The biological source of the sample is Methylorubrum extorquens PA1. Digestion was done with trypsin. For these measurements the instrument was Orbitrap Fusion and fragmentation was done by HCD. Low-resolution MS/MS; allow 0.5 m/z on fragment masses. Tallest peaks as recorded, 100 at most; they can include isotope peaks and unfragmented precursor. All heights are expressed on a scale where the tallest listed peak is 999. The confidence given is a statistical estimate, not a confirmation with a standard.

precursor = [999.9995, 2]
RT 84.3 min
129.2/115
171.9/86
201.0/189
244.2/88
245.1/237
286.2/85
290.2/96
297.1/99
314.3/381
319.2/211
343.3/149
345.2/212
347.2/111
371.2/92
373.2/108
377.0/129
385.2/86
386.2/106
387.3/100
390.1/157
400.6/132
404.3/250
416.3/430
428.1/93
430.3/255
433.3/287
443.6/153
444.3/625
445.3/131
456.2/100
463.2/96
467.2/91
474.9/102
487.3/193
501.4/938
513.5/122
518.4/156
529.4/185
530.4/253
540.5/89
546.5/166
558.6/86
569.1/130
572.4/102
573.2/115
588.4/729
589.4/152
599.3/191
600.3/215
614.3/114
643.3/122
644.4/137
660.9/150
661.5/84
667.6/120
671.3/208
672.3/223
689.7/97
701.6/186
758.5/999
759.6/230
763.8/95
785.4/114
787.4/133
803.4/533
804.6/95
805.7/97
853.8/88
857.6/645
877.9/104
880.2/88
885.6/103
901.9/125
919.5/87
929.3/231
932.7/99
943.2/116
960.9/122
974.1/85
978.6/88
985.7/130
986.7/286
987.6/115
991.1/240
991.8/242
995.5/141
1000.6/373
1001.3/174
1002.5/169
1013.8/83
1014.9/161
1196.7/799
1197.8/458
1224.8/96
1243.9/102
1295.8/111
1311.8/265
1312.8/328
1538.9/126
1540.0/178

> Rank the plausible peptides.
AANGFGGLDPIEVGLSGPGDR (99%)

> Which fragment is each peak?
290.2: y_2, 347.2: y_3, 444.3: y_4, 501.4: y_5, 588.4: y_6, 701.6: y_7, 758.5: y_8, 857.6: y_9, 986.7: y_10, 1196.7: y_12, 1311.8: y_13, 1538.9: y_16, 929.3: y_19++, 314.3: b_4, 518.4: b_6, 803.4: b_9, 785.4: b_9-H2O, 286.2: a_4, 433.3: a_5, 991.1: p-H2O++, 445.3: y_4 isotope, 589.4: y_6 isotope, 759.6: y_8 isotope, 804.6: b_9 isotope, 987.6: y_10 isotope, 1197.8: y_12 isotope